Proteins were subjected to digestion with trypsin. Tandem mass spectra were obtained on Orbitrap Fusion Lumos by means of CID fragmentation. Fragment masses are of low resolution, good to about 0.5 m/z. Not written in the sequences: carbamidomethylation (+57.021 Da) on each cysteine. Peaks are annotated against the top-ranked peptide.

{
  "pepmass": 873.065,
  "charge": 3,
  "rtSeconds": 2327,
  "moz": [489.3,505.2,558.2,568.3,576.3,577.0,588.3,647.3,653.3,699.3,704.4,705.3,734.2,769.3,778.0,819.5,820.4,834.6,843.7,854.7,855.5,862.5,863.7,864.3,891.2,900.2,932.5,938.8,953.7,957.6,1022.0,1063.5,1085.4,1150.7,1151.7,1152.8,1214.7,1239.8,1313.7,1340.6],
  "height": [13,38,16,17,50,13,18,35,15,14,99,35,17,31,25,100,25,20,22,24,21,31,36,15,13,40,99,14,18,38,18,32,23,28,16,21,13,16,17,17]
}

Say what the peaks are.
505.2  y4
576.3  y5 +A
647.3  y6 +A
704.4  y7 +G
819.5  y8 +D
932.5  y9 +L
1063.5  y10 +M
1150.7  y11 +S
1313.7  y12 +Y
1085.4  y19 2+
699.3  b6
588.3  b10 2+
778.0  b13 2+ +EYS
843.7  b14 2+ +M
900.2  b15 2+ +L
957.6  b16 2+ +D
568.3  b5-H2O
834.6  b14-H2O 2+
558.2  y5-H2O or a5
734.2  b20 3+ or b12 2+
891.2  b15-H2O 2+ or y16 2+
705.3  y7 13C
820.4  y8 13C
1151.7  y11 13C

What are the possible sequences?
1. SDFVHLHTHTEYSMLDGAASNER (confidence 99%)

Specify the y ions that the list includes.
y4, y5, y6, y7, y8, y9, y10, y11, y12 and y19.

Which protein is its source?
DNA polymerase III subunit alpha (dnaE, U1GIW5), residues 4 to 26; number of other genes with the same peptide: 1.